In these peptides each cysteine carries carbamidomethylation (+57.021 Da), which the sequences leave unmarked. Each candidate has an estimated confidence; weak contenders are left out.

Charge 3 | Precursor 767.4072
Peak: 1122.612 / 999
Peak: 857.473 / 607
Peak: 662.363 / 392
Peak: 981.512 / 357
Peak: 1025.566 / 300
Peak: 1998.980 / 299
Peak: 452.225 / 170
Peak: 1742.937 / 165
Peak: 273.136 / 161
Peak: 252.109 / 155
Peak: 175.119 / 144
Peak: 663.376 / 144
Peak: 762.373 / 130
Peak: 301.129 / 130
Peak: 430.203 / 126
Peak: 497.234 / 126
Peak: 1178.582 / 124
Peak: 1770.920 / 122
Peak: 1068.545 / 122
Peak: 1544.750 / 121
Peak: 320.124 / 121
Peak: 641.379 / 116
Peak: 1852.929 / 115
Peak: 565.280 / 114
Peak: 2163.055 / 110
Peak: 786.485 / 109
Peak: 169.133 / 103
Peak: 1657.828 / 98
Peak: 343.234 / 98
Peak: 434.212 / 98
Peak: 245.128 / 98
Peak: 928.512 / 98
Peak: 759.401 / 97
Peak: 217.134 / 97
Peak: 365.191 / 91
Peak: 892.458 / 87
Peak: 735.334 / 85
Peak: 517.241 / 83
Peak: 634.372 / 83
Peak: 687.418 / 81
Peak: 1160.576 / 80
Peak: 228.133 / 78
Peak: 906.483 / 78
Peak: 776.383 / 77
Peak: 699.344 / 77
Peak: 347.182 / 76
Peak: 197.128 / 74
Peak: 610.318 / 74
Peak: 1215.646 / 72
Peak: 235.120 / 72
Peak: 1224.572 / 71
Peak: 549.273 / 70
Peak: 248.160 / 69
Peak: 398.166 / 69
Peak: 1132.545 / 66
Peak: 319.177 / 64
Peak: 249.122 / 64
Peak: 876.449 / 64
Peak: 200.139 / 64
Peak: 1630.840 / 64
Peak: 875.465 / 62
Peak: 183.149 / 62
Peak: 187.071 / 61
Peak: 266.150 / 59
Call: HNISPLPFGQSPPAPGENVLTK
Reliability: confident, 99%
Alternative assignments: none close
Modifications: none
Elemental formula: C104H162N28O31
Calculated mass: 2299.1961 Da
Precursor mass error: +1.6 ppm
Intensity explained: 53%
Cleavages seen: 11 of 21
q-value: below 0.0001
Species: Schistosoma mansoni
Order not fixed by the main ion series: H1-N2, P7-F8, G9-S11, P15-L20, T21-K22
Matched peaks: 1122.612 (y11), 857.473 (y8), 662.363 (b6), 1025.566 (y10), 452.225 (b4), 252.109 (b2), 762.373 (b15-NH3++), 497.234 (int PGENV), 1178.582 (b11), 1068.545 (b21-H2O++), 343.234 (y3-H2O), 434.212 (b4-H2O), 245.128 (int PF), 928.512 (y9), 217.134 (int PF-CO), 365.191 (b3), 517.241 (int PFGQS), 1160.576 (b11-H2O), 228.133 (int NI), 906.483 (b8), 347.182 (b3-H2O), 610.318 (int PGENVL), 549.273 (b5), 248.160 (y2), 398.166 (int PGEN), 200.139 (int NI-CO), 187.071 (int GE), 266.150 (int PPA)

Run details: The biological material was derived from Schistosoma mansoni. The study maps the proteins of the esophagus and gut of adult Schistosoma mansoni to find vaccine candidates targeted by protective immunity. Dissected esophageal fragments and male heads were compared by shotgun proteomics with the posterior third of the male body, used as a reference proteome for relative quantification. The sample: material: male posterior third (back end); time: adult, 45 days after mouse infection; sex: male. Proteins were digested with trypsin.